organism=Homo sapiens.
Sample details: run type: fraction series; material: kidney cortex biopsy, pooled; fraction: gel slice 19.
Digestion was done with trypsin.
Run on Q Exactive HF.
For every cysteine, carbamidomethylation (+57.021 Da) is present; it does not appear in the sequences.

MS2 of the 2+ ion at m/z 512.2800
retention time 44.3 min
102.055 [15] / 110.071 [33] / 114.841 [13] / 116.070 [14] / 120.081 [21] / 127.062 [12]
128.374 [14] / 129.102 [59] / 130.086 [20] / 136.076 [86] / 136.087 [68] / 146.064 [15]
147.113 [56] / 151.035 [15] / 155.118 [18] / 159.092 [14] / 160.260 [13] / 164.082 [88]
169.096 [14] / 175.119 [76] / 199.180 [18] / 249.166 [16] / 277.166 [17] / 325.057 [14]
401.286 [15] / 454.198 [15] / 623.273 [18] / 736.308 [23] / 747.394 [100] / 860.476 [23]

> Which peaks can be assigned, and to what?
m/z 110.071: immonium H
m/z 136.087: a1
m/z 164.082: b1
m/z 175.119: y1
m/z 249.166: a2
m/z 277.166: b2
m/z 401.286: y3
m/z 623.273: b6
m/z 747.394: y7
m/z 860.476: y8

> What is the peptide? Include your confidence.
(+26)-HLSSGDLLR
ID confidence: 0.85

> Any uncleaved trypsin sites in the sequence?
None were missed.

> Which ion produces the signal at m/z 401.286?
m/z 401.286 corresponds to y3, i.e. the last 3 residues (LLR), charge 1+.